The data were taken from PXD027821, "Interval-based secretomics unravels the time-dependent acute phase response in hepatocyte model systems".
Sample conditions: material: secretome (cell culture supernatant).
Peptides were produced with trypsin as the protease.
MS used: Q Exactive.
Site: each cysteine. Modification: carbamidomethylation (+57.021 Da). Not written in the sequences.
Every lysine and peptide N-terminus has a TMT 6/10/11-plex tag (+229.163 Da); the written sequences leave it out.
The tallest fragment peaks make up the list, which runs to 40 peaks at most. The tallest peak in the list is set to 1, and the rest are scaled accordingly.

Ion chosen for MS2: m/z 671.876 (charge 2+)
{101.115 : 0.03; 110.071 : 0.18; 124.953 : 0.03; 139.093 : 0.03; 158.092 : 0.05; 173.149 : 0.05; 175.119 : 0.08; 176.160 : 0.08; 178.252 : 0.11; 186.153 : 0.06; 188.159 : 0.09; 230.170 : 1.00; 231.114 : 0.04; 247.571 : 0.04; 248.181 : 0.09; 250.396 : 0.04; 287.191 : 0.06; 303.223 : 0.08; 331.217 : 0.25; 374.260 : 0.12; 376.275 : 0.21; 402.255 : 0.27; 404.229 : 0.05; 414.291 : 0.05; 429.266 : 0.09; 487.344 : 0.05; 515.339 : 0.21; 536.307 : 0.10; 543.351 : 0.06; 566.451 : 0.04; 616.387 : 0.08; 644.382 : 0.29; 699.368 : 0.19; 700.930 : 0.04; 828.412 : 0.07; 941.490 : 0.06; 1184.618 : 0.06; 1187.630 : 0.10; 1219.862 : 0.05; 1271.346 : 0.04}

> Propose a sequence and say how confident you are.
#1 TALEYCK (0.99)

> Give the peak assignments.
y1+	376.28
y2+	536.31
y3+	699.37
y4+	828.41
y5+	941.49
b1+	331.22
b2+	402.26
b3+	515.34
b4+	644.38
a1+	303.22
a2+	374.26
a3+	487.34
a4+	616.39
tag ion	230.17

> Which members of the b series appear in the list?
b1, b2, b3 and b4.